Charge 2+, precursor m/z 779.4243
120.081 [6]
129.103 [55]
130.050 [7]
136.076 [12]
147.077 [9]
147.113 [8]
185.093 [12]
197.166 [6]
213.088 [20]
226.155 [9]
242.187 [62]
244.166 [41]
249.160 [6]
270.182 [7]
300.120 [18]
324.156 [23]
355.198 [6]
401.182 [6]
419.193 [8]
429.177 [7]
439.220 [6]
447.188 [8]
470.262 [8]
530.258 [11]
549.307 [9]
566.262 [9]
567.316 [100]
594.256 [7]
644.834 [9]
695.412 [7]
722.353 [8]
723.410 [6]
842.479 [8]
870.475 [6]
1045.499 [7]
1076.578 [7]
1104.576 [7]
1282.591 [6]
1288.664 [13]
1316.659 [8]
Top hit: unknown
Measured neutral mass: 1556.834 Da

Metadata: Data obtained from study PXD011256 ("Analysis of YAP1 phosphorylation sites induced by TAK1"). Derived from Homo sapiens. Digestion of the proteins employed trypsin. Fragment spectra were generated by HCD and measured on LTQ Orbitrap Elite.